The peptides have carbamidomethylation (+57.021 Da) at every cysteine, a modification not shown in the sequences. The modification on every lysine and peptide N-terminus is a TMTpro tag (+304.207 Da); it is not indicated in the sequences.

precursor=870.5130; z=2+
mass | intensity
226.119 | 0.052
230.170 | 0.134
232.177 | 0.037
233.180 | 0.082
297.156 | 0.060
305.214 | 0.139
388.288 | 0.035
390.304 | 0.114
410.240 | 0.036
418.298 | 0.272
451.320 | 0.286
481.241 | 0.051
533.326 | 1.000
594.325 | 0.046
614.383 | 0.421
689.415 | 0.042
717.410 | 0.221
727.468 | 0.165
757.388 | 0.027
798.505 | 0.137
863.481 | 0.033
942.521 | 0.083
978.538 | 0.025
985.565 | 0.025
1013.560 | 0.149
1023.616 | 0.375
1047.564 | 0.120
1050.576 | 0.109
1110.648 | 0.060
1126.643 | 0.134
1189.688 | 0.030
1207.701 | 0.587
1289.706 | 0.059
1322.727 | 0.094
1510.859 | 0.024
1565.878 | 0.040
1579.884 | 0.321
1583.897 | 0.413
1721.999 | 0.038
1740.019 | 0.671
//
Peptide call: LDPSPQAIYK
Estimated confidence: very high
PTMs: only the fixed ones | Monoisotopic mass: 1739.0115 Da | Share of listed intensity explained: 79% | Protein's organism: Python bivittatus | Order not fixed by the main ion series: P5-Q6
Assignments:
y1 +K 451.32
y2 +Y 614.38
y3 +I 727.47
y4 +A 798.51
y6 +PQ 1023.62
y7 +S 1110.65
y8 +P 1207.70
y9 +D 1322.73
b1 +L 418.30
b2 +D 533.33
b4 +PS 717.41
b6 +PQ 942.52
b7 +A 1013.56
b8 +I 1126.64
b9 +Y 1289.71
y8-H2O 1189.69
a1 390.30
a4 689.42
a7 985.57
p 1740.02
internal PQ 226.12
internal PQA 297.16
internal PQAI 410.24
internal PSPQA 481.24
internal PSPQAI 594.33
intact tag 305.21

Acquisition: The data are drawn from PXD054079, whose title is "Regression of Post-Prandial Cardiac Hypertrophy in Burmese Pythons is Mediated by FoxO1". The sample was taken from Python bivittatus. Sample details: material: heart ventricle tissue; mixed: pooled feeding timepoints (TMT multiplex). The peptides result from digestion with trypsin. Instrument for these spectra: Q Exactive HF-X. The peak lists were processed by MaxQuant, which moves fragments of known charge to their 1+ m/z.